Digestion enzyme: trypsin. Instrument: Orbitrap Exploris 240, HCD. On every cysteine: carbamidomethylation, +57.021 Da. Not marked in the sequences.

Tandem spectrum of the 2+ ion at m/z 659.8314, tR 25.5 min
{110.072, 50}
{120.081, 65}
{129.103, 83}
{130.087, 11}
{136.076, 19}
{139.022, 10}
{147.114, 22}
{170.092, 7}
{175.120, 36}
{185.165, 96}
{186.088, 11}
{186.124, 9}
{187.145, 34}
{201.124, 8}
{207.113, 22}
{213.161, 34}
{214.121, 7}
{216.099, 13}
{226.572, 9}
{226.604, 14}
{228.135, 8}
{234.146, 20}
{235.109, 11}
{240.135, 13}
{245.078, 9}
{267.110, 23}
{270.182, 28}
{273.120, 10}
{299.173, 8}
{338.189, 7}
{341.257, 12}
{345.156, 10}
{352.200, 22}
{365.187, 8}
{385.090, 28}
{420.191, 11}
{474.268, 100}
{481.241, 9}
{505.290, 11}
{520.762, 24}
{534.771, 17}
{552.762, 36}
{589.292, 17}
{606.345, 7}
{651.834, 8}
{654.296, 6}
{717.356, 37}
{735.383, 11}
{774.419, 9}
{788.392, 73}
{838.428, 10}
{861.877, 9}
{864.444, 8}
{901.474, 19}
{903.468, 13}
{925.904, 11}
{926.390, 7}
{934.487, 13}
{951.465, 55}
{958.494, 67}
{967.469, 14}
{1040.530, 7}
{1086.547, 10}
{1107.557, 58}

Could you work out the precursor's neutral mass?
Applying (m/z − 1.00728) × 2 yields 1317.648 Da.

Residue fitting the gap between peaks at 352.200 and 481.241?
The spacing comes out at 129.041. That corresponds to glutamate (E), residue mass 129.043.

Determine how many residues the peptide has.
Its length is 12 residues.

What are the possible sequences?
TIHEALM[+15.9949]AAMSK (0.95); TIHEALMAAM[+15.9949]SK (0.05)
The fragments leave the site open.

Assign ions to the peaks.
147.114 is y1, 234.146 is y2, 365.187 is y3, 654.296 is y6, 838.428 is y8, 967.469 is y9, 552.762 is y10^2+, 352.200 is b3, 481.241 is b4, 129.103 is y1-18, 130.087 is y1-17, 774.419 is y8-64, 903.468 is y9-64, 1040.530 is y10-64, 520.762 is y10-64^2+, 187.145 is a2, 110.072 is Imm-H
Another precursor seems to contribute: FSQGLAQDPTTR, charge 2, m/z 660.83; its peaks: 175.120 is y1, 235.109 is b2, 420.191 is b4, 474.268 is y4, 717.356 is y6, 788.392 is y7, 901.474 is y8, 958.494 is y9